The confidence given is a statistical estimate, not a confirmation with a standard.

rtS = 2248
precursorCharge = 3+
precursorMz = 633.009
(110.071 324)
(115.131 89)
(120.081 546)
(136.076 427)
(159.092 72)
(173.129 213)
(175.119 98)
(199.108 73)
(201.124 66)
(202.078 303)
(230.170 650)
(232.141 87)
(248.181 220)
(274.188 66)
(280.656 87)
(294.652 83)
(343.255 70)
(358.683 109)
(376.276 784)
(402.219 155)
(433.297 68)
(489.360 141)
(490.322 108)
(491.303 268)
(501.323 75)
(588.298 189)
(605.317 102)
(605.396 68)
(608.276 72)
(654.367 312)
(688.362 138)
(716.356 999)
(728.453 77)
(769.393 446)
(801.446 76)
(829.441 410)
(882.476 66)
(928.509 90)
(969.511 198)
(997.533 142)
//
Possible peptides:
1. [TMT6plex]-GDWQIVSIDYDK[TMT6plex] 0.99
Matched intensity: 67% | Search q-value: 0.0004
Fragment annotation:
- Imm-Y, 136.076
- Imm-W, 159.092
- internal-SI-CO, 173.129
- internal-SI, 201.124
- cleaved tag, 230.170
- y1+, 376.276
- b2+, 402.219
- y2+, 491.303
- b3+, 588.298
- y3+, 654.367
- a4+, 688.362
- b4+, 716.356
- y4+, 769.393
- a5+, 801.446
- b5+, 829.441
- y5+, 882.476
- b6+, 928.509
- y6+, 969.511
- b7-H2O+, 997.533

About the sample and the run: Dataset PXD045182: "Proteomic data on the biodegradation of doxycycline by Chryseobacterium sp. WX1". Sample source (organism): Chryseobacterium sp. P567. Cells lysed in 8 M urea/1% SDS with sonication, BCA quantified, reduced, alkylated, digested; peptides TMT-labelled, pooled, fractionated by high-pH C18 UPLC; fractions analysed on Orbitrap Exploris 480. The digestion used trypsin. Spectra from Orbitrap Exploris 480, fragmentation method HCD.